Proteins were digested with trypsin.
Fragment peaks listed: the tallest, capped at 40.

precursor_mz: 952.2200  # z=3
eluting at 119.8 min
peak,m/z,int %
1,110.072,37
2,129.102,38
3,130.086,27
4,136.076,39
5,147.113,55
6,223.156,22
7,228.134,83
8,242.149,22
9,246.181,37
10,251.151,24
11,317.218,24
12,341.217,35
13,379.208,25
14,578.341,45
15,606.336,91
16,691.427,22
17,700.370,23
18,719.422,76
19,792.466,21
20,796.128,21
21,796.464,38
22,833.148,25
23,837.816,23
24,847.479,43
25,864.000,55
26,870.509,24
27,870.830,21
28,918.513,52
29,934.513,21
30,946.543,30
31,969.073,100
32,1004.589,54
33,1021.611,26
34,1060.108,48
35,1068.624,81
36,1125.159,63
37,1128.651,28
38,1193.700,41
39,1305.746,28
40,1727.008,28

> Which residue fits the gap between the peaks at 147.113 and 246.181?
The difference is 99.068, which corresponds to valine (V), residue mass 99.068.

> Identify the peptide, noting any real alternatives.
  LNLQHIQAPLPLTLVRPHIYGYAVK, probability 99%

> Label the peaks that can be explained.
ion	m/z
y(17)^2	969.073
b(5)	606.336
b(2)	228.134
y(19)^2	1068.624
b(6)	719.422
y(20)^2	1125.159
y(1)	147.113
y(15)^2	864.000
y(18)^2	1004.589
b(8)	918.513
y(19)-NH3^2	1060.108
a(5)	578.341
b(7)	847.479
y(21)^2	1193.700
imm. Y	136.076
y(1)-H2O	129.102
imm. H	110.072
y(2)	246.181
b(3)	341.217
parent-NH3^3	946.543
b(10)	1128.651
y(15)	1727.008
y(23)-NH3^2	1305.746
y(1)-NH3	130.086
b(18)^2	1021.611
int. LQH	379.208
int. HI	251.151
y(3)	317.218
y(6)	700.370
int. HI-CO	223.156
int. LQ	242.149
a(6)	691.427

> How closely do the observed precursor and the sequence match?
With a calculated m/z of 952.2200, the error comes to 0.0 ppm.

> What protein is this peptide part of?
Thiol methyltransferase 1A2 (Tmt1a2, Q76I24), residues 220 to 244; the same sequence is also encoded elsewhere (other genes: 1).

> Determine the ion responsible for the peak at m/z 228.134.
The peak at m/z 228.134 comes from b(2), that is, the first 2 residues (LN), charge 1+.